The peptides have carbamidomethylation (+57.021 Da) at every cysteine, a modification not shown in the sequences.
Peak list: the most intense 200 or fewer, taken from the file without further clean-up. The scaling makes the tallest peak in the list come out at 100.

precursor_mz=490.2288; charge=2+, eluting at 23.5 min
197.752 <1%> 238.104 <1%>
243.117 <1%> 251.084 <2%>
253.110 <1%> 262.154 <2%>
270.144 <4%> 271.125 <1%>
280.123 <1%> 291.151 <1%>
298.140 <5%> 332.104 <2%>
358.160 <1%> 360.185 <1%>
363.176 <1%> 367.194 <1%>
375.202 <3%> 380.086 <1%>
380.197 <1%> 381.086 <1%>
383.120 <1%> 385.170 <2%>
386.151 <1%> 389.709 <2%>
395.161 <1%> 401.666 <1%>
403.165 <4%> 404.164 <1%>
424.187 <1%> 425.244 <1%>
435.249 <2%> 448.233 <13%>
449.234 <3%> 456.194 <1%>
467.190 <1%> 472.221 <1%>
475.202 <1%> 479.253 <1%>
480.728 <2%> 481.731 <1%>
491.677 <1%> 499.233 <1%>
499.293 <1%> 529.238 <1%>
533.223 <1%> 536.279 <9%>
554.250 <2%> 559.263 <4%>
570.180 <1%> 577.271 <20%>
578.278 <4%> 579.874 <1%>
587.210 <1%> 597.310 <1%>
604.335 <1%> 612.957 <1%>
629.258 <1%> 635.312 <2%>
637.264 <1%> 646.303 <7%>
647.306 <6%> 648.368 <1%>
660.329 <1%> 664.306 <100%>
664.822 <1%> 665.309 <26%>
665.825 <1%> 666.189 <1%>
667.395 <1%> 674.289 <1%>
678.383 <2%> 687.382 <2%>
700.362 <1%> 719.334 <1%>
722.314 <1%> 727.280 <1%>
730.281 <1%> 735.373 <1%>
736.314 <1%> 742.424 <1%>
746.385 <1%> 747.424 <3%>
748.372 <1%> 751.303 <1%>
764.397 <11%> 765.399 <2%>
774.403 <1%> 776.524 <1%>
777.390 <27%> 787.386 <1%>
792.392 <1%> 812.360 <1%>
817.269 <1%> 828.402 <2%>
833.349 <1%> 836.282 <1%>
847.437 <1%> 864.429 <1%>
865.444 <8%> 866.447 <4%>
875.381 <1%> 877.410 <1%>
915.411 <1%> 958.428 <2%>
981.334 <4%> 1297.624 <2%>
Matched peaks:
y2+ +SR: 262.154
y3+ +W: 448.233
y4+ +E: 577.271
y5+ +S: 664.306
y6+ +I: 777.390
y7+ +S: 864.429
y4-H2O+: 559.263
y5-H2O+: 646.303
y6-H2O++: 380.197
b3-H2O+: 298.140
b4-H2O+: 385.170
SEW internal: 403.165
y3+ iso1: 449.234
y4+ iso1: 578.278
y5-H2O+ iso1: 647.306
y5+ iso1: 665.309
Best match: DSISEWSR, 99%
Modifications: none
Molecular formula: C41H62N12O16
Error: +2.4 ppm
Share of listed intensity explained: 64%
Bond coverage: 6 of 7
Observed mass: 978.443 Da
Order not shown by the fragments: S7-R8

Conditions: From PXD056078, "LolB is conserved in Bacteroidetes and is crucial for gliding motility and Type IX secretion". Sample origin: Flavobacterium johnsoniae. Protease: trypsin. Spectrometer: timsTOF Pro.